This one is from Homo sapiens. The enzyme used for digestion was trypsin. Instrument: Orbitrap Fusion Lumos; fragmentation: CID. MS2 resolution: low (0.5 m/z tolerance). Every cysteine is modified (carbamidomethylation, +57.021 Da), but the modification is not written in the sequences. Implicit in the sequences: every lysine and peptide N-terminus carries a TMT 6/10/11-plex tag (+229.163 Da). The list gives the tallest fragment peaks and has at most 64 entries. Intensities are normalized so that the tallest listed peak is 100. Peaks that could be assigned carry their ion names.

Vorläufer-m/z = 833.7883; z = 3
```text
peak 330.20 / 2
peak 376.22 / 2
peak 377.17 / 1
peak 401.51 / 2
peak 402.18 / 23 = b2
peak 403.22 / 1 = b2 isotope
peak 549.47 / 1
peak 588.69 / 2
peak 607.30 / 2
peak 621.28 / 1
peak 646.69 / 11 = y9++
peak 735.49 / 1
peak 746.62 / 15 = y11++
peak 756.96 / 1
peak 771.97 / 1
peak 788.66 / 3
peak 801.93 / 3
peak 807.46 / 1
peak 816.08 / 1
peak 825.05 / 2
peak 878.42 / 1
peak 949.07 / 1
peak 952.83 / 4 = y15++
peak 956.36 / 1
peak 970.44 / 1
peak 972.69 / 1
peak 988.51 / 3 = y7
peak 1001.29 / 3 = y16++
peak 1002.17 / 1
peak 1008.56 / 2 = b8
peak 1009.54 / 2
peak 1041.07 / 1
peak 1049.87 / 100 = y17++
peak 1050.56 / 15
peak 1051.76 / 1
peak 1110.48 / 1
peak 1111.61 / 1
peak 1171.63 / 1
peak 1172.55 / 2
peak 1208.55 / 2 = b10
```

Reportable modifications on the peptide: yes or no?
No, none.

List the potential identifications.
{"GDPPPISDAEFRPSSEIVK": "confident"}

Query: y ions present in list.
y7, y9, y11, y15, y16 and y17.

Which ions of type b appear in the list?
b2, b8 and b10.

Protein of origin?
Pleckstrin homology domain-containing family G member 3 (PLEKHG3, A1L390), residues 798 to 816.

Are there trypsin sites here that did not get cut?
None.